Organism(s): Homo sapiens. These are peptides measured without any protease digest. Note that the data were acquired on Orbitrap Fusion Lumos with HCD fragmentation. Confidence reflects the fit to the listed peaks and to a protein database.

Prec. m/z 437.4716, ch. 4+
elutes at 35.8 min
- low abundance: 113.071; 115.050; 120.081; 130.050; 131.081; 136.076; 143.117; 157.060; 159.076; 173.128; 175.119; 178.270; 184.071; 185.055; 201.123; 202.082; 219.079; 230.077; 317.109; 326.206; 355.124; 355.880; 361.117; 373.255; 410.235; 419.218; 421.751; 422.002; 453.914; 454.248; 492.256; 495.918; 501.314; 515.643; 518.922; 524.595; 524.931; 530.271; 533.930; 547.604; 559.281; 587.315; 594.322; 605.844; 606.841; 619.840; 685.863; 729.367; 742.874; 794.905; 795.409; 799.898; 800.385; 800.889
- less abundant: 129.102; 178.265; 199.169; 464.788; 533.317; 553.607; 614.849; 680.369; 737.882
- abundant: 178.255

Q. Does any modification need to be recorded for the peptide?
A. No, there is none to report.

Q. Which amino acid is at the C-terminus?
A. Arginine, symbol R.

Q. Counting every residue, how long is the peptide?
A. Number of residues: 15.

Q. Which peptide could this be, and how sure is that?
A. ASNDMYHSRALQVVR (firm)

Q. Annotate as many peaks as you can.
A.
131.081 → a2
136.076 → Y immonium
159.076 → b2
175.119 → y1
184.071 → internal SN-H2O
202.082 → internal SN
230.077 → internal ND
317.109 → internal SND
355.880 → y9+++
361.117 → internal NDM
373.255 → y3
410.235 → y10+++
453.914 → y11+++
454.248 → y11+++ isotope
464.788 → y8++
492.256 → y12+++
501.314 → y4
530.271 → y13+++
533.317 → y9++
559.281 → y14+++
605.844 → y10-H2O++
614.849 → y10++
680.369 → y11++
729.367 → y12-NH3++
737.882 → y12++
794.905 → y13++
795.409 → y13++ isotope